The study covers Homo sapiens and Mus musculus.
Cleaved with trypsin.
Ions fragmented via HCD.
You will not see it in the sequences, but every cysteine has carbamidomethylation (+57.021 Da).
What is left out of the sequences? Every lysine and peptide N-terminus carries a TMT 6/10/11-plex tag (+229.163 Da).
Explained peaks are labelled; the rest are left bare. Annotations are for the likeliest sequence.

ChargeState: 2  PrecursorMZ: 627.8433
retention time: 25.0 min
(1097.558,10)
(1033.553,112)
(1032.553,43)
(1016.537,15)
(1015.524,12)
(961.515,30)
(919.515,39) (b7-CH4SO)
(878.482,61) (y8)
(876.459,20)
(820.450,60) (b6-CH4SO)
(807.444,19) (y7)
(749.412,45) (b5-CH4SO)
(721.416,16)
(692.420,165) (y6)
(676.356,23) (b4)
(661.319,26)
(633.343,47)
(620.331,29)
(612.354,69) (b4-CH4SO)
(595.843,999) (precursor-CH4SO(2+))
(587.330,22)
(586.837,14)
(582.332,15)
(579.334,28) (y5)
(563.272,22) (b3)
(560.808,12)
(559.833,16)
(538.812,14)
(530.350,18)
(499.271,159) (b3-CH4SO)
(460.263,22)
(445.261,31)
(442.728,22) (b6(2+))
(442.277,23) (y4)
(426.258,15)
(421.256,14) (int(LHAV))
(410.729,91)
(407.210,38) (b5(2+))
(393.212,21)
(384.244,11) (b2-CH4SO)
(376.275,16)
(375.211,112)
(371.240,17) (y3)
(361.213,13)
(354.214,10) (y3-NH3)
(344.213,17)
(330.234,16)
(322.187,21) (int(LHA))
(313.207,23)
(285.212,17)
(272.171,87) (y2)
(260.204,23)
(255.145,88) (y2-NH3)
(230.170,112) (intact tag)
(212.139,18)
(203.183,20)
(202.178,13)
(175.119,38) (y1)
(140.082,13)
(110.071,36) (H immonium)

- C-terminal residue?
  Arginine (R).

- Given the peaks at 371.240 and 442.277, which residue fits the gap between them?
  gap=71.037; residue=alanine (A); residue mass=71.037

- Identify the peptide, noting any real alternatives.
  M(+15.99)ADLHAVPR - 99%

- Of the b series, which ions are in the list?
  b3, b4, b5 and b6.